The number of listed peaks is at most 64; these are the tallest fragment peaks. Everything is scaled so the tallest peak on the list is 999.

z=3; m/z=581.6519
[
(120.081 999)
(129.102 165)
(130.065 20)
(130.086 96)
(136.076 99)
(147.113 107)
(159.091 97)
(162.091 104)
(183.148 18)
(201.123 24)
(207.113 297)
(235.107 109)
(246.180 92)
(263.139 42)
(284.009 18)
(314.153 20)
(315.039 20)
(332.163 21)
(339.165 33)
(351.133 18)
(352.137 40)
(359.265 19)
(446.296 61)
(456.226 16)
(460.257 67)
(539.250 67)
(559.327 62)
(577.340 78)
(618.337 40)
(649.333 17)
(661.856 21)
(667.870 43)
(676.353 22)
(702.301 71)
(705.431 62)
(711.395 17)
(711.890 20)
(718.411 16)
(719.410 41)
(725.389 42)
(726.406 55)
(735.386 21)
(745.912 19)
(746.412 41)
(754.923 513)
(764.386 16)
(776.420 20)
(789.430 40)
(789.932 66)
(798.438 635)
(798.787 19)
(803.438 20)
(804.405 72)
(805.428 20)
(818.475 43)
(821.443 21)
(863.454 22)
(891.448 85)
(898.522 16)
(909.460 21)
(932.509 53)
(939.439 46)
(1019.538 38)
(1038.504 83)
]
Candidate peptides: {"FSGGFRTWVKMSLVK": 0.99}
Error: +0.1 ppm; Bond coverage: 10 of 14; Protein's organism: Homo sapiens; Residues the ladder does not order: G4-W8
Fragment assignments: 120.081 [imm(F)] | 129.102 [y1-H2O+] | 130.086 [y1-NH3+] | 147.113 [y1+] | 159.091 [imm(W)] | 201.123 [int SL] | 207.113 [a2+] | 235.107 [b2+] | 246.180 [y2+] | 314.153 [int MSL-H2O] | 332.163 [int MSL] | 359.265 [y3+] | 446.296 [y4+] | 460.257 [int KMSL] | 559.327 [y5-H2O+] | 577.340 [y5+] | 649.333 [b11++] | 705.431 [y6+] | 726.406 [y12++] | 745.912 [y13-H2O++] | 746.412 [y13-NH3++] | 754.923 [y13++] | 789.430 [y14-H2O++] | 789.932 [y14-NH3++] | 798.438 [y14++] | 939.439 [b8+] | 1038.504 [b9+]

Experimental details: In terms of species, the sample is from Homo sapiens. The digestion used trypsin. Fragmentation used: HCD.